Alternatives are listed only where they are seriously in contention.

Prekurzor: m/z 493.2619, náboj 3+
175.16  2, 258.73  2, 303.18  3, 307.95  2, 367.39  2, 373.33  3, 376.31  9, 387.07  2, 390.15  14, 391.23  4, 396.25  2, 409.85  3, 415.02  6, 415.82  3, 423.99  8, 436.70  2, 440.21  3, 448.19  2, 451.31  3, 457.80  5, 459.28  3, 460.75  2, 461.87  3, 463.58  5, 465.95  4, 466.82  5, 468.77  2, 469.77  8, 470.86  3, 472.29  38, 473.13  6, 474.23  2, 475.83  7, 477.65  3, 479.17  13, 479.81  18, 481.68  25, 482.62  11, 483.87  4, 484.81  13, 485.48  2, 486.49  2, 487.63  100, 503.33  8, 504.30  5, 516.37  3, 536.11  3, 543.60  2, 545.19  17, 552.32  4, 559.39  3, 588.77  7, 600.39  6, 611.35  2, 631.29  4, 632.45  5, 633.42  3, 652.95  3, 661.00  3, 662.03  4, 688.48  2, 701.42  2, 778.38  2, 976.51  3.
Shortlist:
1. [+229.1629]-VTEEGTELSQR (0.99)
Mods: a TMT 6/10/11-plex tag on the N-terminus
Formula: C58[13C]4H105N16[15N]O24
Cleavages seen: 7 of 10
Source protein: A-kinase anchor protein 9 (AKAP9, Q99996)
Location: 1814-1824
Precursor neutral mass: 1476.764 Da
Assigned peaks: [(175.16, "y1"), (303.18, "y2"), (390.15, "y3"), (391.23, "y3 isotope"), (479.17, "b7-H2O 2+"), (487.63, "prec-H2O 3+"), (503.33, "y4"), (545.19, "b8 2+"), (559.39, "b3"), (632.45, "y5"), (688.48, "b4")]

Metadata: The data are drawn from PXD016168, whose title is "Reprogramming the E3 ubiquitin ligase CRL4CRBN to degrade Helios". The sample was prepared from Homo sapiens. Sample details: run type: fraction series; strain: Jurkat; material: cells; health: T-cell acute lymphoblastic leukemia cell line; time: 4 hours; tmt channels: vehicle (DMSO) x3, ALV1 1 µM, ALV2 1 µM; fraction: 23. The protein sample was treated with trypsin for digestion. Spectra were recorded on Orbitrap Fusion Lumos using CID fragmentation. Low-resolution MS/MS; allow 0.5 m/z on fragment masses.